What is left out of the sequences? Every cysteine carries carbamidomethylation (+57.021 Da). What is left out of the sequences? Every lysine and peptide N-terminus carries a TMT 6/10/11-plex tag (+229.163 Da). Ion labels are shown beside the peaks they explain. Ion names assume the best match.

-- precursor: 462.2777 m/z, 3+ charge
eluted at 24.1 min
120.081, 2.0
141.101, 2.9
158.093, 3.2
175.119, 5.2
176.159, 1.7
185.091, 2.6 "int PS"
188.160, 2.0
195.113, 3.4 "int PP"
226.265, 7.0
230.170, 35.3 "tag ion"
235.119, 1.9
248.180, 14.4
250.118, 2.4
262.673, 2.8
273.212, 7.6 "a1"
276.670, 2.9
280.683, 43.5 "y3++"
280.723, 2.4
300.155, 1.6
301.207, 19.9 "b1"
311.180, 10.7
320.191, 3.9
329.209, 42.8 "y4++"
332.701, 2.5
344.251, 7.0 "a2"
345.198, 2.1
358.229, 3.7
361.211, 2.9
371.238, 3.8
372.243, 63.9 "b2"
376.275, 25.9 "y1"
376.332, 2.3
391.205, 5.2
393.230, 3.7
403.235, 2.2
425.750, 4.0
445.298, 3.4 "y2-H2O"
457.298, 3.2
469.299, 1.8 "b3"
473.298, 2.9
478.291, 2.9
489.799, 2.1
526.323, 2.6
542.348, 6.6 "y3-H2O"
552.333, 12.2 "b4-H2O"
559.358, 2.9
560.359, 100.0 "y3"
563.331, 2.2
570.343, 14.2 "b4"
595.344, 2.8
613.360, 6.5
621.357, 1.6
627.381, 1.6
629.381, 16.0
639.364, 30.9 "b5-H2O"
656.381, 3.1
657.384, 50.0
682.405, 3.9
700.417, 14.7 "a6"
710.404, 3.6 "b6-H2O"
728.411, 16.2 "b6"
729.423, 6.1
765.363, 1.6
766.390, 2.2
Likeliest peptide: AAPTSAPPSK - near certain
Modified residues: only the fixed ones
Formula: C56[13C]8H107N13[15N]2O18
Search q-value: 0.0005
Protein match: Protein Red (IK, Q13123)
Protein positions: 45-54
Species: Homo sapiens
Precursor neutral mass: 1383.811 Da
Order not shown by the fragments: S5-A6, P8-S9

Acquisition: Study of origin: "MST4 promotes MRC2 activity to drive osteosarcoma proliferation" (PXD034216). The sample comes from Homo sapiens. Recorded for this sample: strain: SaOS-2; material: osteosarcoma cells; tmt mix: MST4 overexpression and empty vector control, three replicates each. Protease for the digest: trypsin. Fragmentation by HCD; spectra measured on Orbitrap Fusion.